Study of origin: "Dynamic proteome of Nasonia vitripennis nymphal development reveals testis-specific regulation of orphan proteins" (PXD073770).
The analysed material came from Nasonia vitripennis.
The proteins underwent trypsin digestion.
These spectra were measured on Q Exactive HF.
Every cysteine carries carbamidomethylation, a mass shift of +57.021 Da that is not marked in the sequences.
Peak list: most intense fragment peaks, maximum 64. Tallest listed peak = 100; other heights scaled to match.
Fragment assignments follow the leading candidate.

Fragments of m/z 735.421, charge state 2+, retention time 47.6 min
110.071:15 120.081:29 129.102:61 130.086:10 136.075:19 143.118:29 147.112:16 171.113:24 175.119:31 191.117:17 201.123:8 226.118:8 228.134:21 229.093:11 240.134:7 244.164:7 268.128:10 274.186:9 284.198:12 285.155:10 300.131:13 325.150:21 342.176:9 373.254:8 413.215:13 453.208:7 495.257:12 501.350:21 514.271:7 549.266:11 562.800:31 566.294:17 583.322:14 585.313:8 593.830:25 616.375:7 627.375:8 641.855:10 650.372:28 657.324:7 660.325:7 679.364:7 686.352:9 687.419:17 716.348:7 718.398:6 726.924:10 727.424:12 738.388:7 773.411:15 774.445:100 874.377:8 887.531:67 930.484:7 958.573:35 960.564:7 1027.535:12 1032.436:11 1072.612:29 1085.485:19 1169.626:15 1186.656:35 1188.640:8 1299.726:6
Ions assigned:
143.118	a2
171.113	b2
175.119	y1
201.123	int(IS)
228.134	int(IN)
229.093	int(NN)
274.186	y2
284.198	b3
300.131	int(NNA)
342.176	int(INN)
373.254	y3
413.215	int(INNA)
495.257	b5-NH3
501.350	y4
566.294	b6-NH3
583.322	b6
585.313	y11-NH3(2+)
593.830	y11(2+)
616.375	y5
641.855	y12-NH3(2+)
650.372	y12(2+)
687.419	y6
726.924	parent-NH3(2+)
727.424	parent-NH3(2+)+i
774.445	y7
887.531	y8
958.573	y9
1072.612	y10
1169.626	y11-NH3
1186.656	y11
1299.726	y12
Proposed peptide: GIINNAISADKVVR
P(correct): 90%
PTMs: none; Monoisotopic mass: 1468.8362 Da; Explained intensity: 61%; Cleavages seen: 12 of 13; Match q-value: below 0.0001; Observed mass: 1468.827 Da; Stretches of unproven order: G1-I2